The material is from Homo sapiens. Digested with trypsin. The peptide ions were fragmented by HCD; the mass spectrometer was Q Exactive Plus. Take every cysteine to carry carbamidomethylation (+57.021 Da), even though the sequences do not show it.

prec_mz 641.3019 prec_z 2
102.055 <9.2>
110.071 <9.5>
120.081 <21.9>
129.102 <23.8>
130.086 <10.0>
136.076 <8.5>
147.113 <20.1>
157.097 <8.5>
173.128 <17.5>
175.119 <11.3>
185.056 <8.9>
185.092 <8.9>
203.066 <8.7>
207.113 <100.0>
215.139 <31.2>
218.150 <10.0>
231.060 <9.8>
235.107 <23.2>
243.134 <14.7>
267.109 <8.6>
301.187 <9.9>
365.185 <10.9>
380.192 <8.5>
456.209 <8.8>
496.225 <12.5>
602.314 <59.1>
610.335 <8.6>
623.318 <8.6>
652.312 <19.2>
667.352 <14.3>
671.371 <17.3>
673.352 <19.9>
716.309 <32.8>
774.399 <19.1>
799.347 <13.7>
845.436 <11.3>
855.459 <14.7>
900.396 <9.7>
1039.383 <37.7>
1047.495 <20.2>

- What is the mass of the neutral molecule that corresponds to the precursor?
  In daltons, 1280.589, from (m/z − 1.00728) × 2.

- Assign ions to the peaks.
  a2	207.113
y5	602.314
y1-18	129.102
b2	235.107
immonium F	120.081
y10	1047.495
y1	147.113
y6	673.352
y7	774.399
y8	845.436
y1-17	130.086
immonium E	102.055
int SD-18	185.056
int PTQE	456.209
int SD	203.066

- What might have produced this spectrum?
  SFSDATAPTQEK
Certainty: confident
Not ruled out: nothing close

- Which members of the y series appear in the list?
  y1, y5, y6, y7, y8 and y10.

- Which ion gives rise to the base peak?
  m/z: 207.113 | Ion: a2 | Description: the first 2 residues (SF), charge 1+, minus CO

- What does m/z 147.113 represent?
  At m/z 147.113 the ion is y1, which denotes the last residue (K), charge 1+.